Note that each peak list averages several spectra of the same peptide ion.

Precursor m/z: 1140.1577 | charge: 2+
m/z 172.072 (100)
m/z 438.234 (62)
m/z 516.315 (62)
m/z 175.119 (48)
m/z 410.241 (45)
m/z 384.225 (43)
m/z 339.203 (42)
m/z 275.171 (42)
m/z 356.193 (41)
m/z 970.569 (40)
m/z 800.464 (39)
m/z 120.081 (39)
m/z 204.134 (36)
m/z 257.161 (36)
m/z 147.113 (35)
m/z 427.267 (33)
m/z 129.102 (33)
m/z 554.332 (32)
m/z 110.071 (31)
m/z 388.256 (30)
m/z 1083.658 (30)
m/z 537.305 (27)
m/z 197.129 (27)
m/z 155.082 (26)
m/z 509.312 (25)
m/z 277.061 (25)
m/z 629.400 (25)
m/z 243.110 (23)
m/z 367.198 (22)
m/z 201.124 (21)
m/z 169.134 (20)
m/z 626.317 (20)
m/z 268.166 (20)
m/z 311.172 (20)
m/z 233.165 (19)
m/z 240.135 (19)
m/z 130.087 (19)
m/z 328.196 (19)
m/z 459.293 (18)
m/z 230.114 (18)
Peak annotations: 147.113 (y1+ +K), 204.134 (y2+ +G), 275.171 (y3+ +A), 388.256 (y4+ +L), 459.293 (y5+ +A), 516.315 (y6+ +G), 629.400 (y7+ +I), 800.464 (y9+ +GN), 970.569 (y11+ +GL), 1083.658 (y12+ +L), 172.072 (b2+ +GN), 384.225 (b4+ +LV), 554.332 (b6+ +AV), 129.102 (y1-H2O+), 130.087 (y1-NH3+), 367.198 (b4-NH3+), 438.234 (b5-NH3+), 537.305 (b6-NH3+), 257.161 (a3+), 201.124 (int(IS)), 230.114 (int(GTA)), 356.193 (int(NIGA))
Best candidate: GNLVAVISNGTAVLGLGNIGALAGK
P(correct): 98%
Other contenders: n/a
Modified residues: none
Calculated mass: 2278.3009 Da
Intensity explained: 62%
Backbone bonds with an ion: 13 of 24
Protein's organism: Escherichia coli
Order not fixed by the main ion series: G1-N2, L3-V4, A5-V6, I7-V13, G15-L16, G17-N18

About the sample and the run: The material is from Escherichia coli. The data were collected using HCD fragmentation.